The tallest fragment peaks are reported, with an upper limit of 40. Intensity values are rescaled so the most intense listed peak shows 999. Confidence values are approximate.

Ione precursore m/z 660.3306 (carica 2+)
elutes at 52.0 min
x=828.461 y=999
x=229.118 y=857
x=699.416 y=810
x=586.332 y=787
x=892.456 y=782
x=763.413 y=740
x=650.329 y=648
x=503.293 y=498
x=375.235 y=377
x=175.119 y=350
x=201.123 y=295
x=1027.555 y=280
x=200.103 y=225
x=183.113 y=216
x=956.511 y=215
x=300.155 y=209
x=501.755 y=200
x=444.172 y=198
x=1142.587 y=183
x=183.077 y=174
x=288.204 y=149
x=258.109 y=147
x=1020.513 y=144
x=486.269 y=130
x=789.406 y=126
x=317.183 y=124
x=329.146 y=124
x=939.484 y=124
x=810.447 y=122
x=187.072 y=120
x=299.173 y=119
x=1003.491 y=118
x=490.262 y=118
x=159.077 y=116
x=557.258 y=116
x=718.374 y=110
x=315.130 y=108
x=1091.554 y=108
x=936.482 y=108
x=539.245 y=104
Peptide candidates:
1. IDAQEIM[Oxidation]QSLR [probable, 90%]
Mods: oxidation on M7 | Chemical formula: C54H94N16O20S | Calculated monoisotopic mass: 1318.6551 Da | Precursor error: -6.4 ppm | Share of listed intensity explained: 88% | Bonds covered: 9 of 10 | Protein: Mitochondrial adenyl nucleotide antiporter SLC25A25 (SLC25A25, Q6KCM7) | Location: 98-108 | Organism: Homo sapiens | Residues whose order the peaks leave open: I1-D2
Marked peaks: 828.461 y7-CH4SO, 229.118 b2, 699.416 y6-CH4SO, 586.332 y5-CH4SO, 892.456 y7, 763.413 y6, 650.329 y5, 503.293 y4, 375.235 y3, 175.119 y1, 201.123 a2, 1027.555 y9-CH4SO, 200.103 internal AQ, 956.511 y8-CH4SO, 300.155 b3, 501.755 y8-H2O 2+, 444.172 internal DAQE, 1142.587 y10-CH4SO, 288.204 y2, 258.109 internal QE, 1020.513 y8, 486.269 y4-NH3, 329.146 internal AQE, 187.072 internal DA, 1003.491 y8-NH3, 159.077 internal DA-CO, 557.258 b5, 315.130 internal DAQ, 1091.554 y9, 539.245 b5-H2O

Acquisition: Taxon: Homo sapiens. For digestion, trypsin was used. The technique used to fragment the peptides was HCD.